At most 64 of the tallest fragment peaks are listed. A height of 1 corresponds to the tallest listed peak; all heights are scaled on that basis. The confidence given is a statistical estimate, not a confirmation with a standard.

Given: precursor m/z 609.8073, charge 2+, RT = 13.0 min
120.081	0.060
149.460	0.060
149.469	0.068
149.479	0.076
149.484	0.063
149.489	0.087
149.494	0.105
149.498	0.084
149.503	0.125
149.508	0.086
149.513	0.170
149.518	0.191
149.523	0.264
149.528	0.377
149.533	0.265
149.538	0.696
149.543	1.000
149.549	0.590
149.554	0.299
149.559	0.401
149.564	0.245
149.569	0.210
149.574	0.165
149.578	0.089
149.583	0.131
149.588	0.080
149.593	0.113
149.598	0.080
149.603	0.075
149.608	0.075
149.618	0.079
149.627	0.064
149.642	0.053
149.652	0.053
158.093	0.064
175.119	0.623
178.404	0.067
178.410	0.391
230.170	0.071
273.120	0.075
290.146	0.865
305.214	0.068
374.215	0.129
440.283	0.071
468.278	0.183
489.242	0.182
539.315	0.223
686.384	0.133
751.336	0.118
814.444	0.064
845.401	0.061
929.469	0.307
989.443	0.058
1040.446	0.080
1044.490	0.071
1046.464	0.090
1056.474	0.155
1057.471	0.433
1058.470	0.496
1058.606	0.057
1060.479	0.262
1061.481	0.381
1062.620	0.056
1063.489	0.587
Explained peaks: y2 (290.146) | y1 (175.119) | b5 (929.469) | b2 (539.315) | b1 (468.278) | b3 (686.384) | y6 (751.336) | y2-NH3 (273.120) | a1 (440.283) | b6 (1044.490) | whole tag (305.214) | y1-NH3 (158.093) | b4 (814.444) | imm(F) (120.081)
Putative peptide: [TMTpro]-YAFQDDR
Probability correct: 99%
Close rivals: nothing close
Modified residues: a TMTpro tag on the N-terminus
Elemental formula: C48[13C]7H80N12[15N]2O17
Mass error: -0.1 ppm
Bonds covered: 6 of 6
Cleavage: one end was not made by the enzyme
Order taken from the database: none

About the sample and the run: Species of origin: Homo sapiens. Conditions of this sample: strain: HCT116; material: cell lysate; extract: soluble fraction after 48-58 °C heat gradient; multiplexed treatments: water control, O-acetyl-ADP-ribose, ADP-ribose, nicotinamide, NAD, AMP (1 mM each). Digestion enzyme: trypsin. These are HCD spectra acquired on Orbitrap Fusion Lumos.